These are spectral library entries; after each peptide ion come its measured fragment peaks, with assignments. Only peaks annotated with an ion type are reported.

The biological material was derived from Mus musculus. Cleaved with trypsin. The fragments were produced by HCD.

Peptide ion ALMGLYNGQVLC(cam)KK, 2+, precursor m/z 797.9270
104.053 61 M immonium
129.103 42 y1-18
130.086 9 y1-17
136.076 35 Y immonium
147.113 19 y1
157.134 100 a2
185.129 76 b2
189.069 27 internal-MG
274.123 15 internal-LC(cam)
275.208 22 y2
289.133 38 internal-C(cam)K
300.131 14 internal-NGQ
302.154 45 internal-LMG
345.195 8 a4
373.190 42 b4
399.199 15 internal-NGQV
435.239 58 y3
458.280 6 a5
486.275 7 b5
548.322 49 y4
555.293 9 y9^2
647.390 15 y5
705.866 9 y12^2
832.469 36 y7
929.485 16 y8-17
946.514 43 y8
1109.579 47 y9
1279.679 21 y11
1410.721 9 y12
Match confidence: secure

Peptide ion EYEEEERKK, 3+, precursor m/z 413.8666
102.055 42 a1
129.102 39 y1-18
130.086 17 y1-17
136.076 100 Y immonium
147.113 18 y1
231.098 10 internal-EE-28
241.082 13 internal-EE-18
259.093 5 internal-EE
265.118 12 a2
271.674 5 y4-18^2
275.103 6 b2-18
280.680 6 y4^2
336.195 7 y5-18^2
345.201 6 y5^2
400.717 18 y6-18^2
409.722 6 y6^2
431.309 9 y3
465.238 40 y7-18^2
474.243 9 y7^2
560.352 10 y4
689.394 13 y5
818.438 5 y6
Match confidence: secure

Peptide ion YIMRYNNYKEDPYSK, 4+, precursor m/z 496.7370
102.055 2 E immonium
129.102 36 y1-18
130.087 9 y1-17
136.076 100 Y immonium
147.113 10 y1
199.108 2 y3^2
216.135 4 y2-18
233.129 8 internal-PY-28
234.145 15 y2
249.160 21 a2
261.123 4 internal-PY
277.155 2 b2
342.130 3 internal-EDP
348.155 3 internal-PYS
373.172 2 internal-KED
397.208 4 y3
476.251 2 y4-18
494.261 21 y4
565.255 3 internal-MRYN
738.330 5 y6
866.426 3 y7
927.455 3 a7
955.446 3 b7
Match confidence: secure

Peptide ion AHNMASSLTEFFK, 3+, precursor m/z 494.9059
102.055 11 E immonium
104.053 17 M immonium
110.072 45 H immonium
120.081 82 F immonium
129.102 52 y1-18
130.086 28 y1-17
147.113 56 y1
173.128 29 internal-SL-28
181.108 12 a2
201.123 9 internal-SL
203.102 18 internal-TE-28
209.103 100 b2
231.097 57 internal-TE
246.090 13 internal-NM
252.109 11 internal-HN
294.181 68 y2
305.136 11 b3-18
317.128 9 internal-NMA
323.146 91 b3
378.165 27 internal-TEF
426.191 10 a4
441.249 52 y3
454.186 47 b4
525.223 33 b5
552.283 11 y4-18
570.291 24 y4
594.245 17 b6-18
671.339 78 y5
681.273 12 b7-18
784.423 11 y6
Match confidence: secure

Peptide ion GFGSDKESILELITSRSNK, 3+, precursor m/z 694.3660
102.055 24 E immonium
120.081 98 F immonium
129.102 40 y1-18
130.087 15 y1-17
147.113 19 y1
177.102 57 a2
197.129 7 internal-IT-18
205.097 17 b2
215.139 17 internal-IT
243.134 22 internal-LE
403.230 10 y7^2
591.322 19 y5
675.343 18 y6-17
692.369 100 y6
721.314 10 b7
788.427 8 y7-17
790.334 9 b8-18
805.455 69 y7
808.348 20 b8
903.419 14 b9-18
918.538 38 y8
921.432 38 b9
1034.517 11 b10
1047.580 27 y9
1160.664 8 y10
1163.561 16 b11
Match confidence: secure